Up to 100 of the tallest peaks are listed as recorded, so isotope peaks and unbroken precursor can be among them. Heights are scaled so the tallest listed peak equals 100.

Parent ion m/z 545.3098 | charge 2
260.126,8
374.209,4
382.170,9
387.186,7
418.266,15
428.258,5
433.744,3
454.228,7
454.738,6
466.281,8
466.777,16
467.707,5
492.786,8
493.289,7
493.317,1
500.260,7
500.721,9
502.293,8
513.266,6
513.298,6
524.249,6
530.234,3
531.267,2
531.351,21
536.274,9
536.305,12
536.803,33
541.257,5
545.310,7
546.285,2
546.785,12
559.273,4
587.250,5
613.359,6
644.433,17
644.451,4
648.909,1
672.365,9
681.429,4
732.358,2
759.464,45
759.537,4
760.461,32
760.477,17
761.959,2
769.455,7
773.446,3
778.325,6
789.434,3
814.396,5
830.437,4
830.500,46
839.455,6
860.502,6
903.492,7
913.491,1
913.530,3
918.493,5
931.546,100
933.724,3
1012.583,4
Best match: SATADILTGLK
Confidence in the match: near certain, 99%
Modifications: none
Monoisotopic mass: 1088.6077 Da
Cleavages seen: 7 of 10
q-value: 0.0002
Residues whose order the peaks leave open: S1-A2, T8-G9, L10-K11
Peak assignments:
- b_3, 260.126
- y_4, 418.266
- y_9 2+, 466.281
- y_10-H2O 2+, 492.786
- y_10-H2O 2+ 13C, 493.289
- y_5, 531.351
- p-H2O 2+, 536.305
- p-NH3 2+, 536.803
- b_6-H2O, 541.257
- p 2+, 545.310
- b_6, 559.273
- y_6, 644.433
- b_7, 672.365
- y_7, 759.464
- y_7 13C, 760.461
- b_9, 830.437
- y_8, 830.500
- y_9-H2O, 913.530
- y_9, 931.546

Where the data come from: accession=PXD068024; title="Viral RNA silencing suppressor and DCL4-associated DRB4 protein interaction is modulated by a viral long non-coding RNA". Organism(s): Nicotiana benthamiana. Recorded for this sample: material: leaf; treatment: TurboID-EYFP-p14 (bait); extract: streptavidin enrichment of biotinylated proteins; dose: 200 µM biotin; time: 40 h post-infiltration plus 6 h biotin; method: timsTOF Pro 2, DDA. The proteins had been digested by trypsin.